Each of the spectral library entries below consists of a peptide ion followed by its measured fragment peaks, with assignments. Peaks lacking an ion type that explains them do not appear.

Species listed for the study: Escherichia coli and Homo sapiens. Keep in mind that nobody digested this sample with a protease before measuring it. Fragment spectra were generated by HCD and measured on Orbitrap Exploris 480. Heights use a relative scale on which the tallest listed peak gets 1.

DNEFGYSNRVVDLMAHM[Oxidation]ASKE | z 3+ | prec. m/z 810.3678
110.072 Th, 0.285 [Imm-H]
120.081 Th, 0.277 [Imm-F]
136.076 Th, 0.280 [Imm-Y]
148.061 Th, 0.136 [y1]
202.083 Th, 0.180 [a2]
212.067 Th, 0.192 [b2-H2O]
213.051 Th, 0.243 [b2-NH3]
216.135 Th, 0.071 [internal-SK]
219.080 Th, 0.101 [internal-M[Oxidation]A]
230.078 Th, 1.000 [b2]
244.094 Th, 0.078 [internal-NE]
276.157 Th, 0.100 [y2]
331.125 Th, 0.083 [a3]
341.109 Th, 0.065 [b3-H2O]
342.094 Th, 0.302 [b3-NH3]
359.120 Th, 0.667 [b3]
363.187 Th, 0.074 [y3]
434.225 Th, 0.085 [y4]
581.261 Th, 0.141 [y5]
654.320 Th, 0.086 [y6-CH4SO]
718.316 Th, 0.154 [y6]
746.357 Th, 0.059 [b13-H2O^2]
789.357 Th, 0.164 [y7]
820.414 Th, 0.104 [y15-CH4SO^2]
852.415 Th, 0.154 [y15^2]
920.393 Th, 0.095 [y8]
930.461 Th, 0.326 [y17-CH4SO^2]
933.952 Th, 0.078 [y16^2]
962.460 Th, 0.449 [y17^2]
969.485 Th, 0.060 [y9-CH4SO]
1003.995 Th, 0.189 [y18-CH4SO^2]
1027.492 Th, 0.067 [y18-NH3^2]
1033.483 Th, 0.089 [y9]
1035.997 Th, 0.262 [y18^2]
1068.516 Th, 0.070 [y19-CH4SO^2]
1100.525 Th, 0.091 [y19^2]
1148.499 Th, 0.062 [y10]
Reliability: 99%

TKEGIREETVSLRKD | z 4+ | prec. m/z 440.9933
134.045 Th, 0.041 [y1]
212.139 Th, 0.052 [b2-H2O]
213.123 Th, 0.039 [b2-NH3]
230.150 Th, 0.099 [b2]
309.681 Th, 0.150 [y5^2]
359.212 Th, 0.042 [y6^2]
409.738 Th, 0.036 [y7^2]
415.731 Th, 0.075 [y14^4]
418.240 Th, 0.072 [y3]
436.490 Th, 0.174 [precursor-H2O^4]
436.740 Th, 0.207 [precursor-NH3^4]
468.262 Th, 0.124 [y12^3]
472.247 Th, 0.134 [b8^2]
485.321 Th, 0.116 [internal-SLRK]
511.274 Th, 0.376 [y13^3]
513.766 Th, 0.122 [b9-H2O^2]
522.770 Th, 0.198 [b9^2]
531.325 Th, 0.182 [y4]
553.971 Th, 0.152 [y14^3]
600.349 Th, 0.063 [y5-H2O]
601.336 Th, 0.066 [y5-NH3]
616.832 Th, 0.047 [y10^2]
618.357 Th, 1.000 [y5]
673.370 Th, 0.037 [y11^2]
700.395 Th, 0.093 [y6-NH3]
701.885 Th, 0.166 [y12^2]
717.425 Th, 0.152 [y6]
766.409 Th, 0.167 [y13^2]
818.469 Th, 0.048 [y7]
Reliability: 99%

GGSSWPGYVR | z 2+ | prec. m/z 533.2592
136.076 Th, 0.528 [Imm-Y]
159.092 Th, 0.145 [Imm-W]
175.119 Th, 0.075 [y1]
271.105 Th, 0.059 [b4-H2O]
296.167 Th, 0.050 [y5^2]
457.183 Th, 0.052 [b5-H2O]
494.275 Th, 0.066 [y4]
574.300 Th, 0.049 [y5-NH3]
591.326 Th, 1.000 [y5]
777.406 Th, 0.133 [y6]
864.437 Th, 0.055 [y7]
Reliability: 99%

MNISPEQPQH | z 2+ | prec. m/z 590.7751
110.071 Th, 1.000 [Imm-H]
156.077 Th, 0.242 [y1]
246.091 Th, 0.529 [b2]
355.163 Th, 0.089 [internal-PEQ]
359.175 Th, 0.099 [b3]
381.189 Th, 0.370 [y3]
492.217 Th, 0.120 [y4-NH3]
509.245 Th, 0.084 [y4]
735.342 Th, 0.353 [y6]
822.374 Th, 0.275 [y7]
935.461 Th, 0.099 [y8]
Reliability: 99%

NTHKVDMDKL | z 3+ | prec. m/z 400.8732
110.071 Th, 1.000 [Imm-H]
132.102 Th, 0.567 [y1]
188.103 Th, 0.477 [a2]
216.098 Th, 0.204 [b2]
260.196 Th, 0.577 [y2]
362.860 Th, 0.227 [y9^3]
375.229 Th, 0.310 [y3]
395.200 Th, 0.295 [precursor-NH3^3]
424.733 Th, 0.172 [y7^2]
464.227 Th, 0.175 [b4-NH3]
493.259 Th, 0.542 [y8^2]
506.265 Th, 0.545 [y4]
535.265 Th, 0.178 [b9^2]
543.784 Th, 0.283 [y9^2]
621.293 Th, 0.418 [y5]
720.359 Th, 0.312 [y6]
848.456 Th, 0.349 [y7]
Reliability: 99%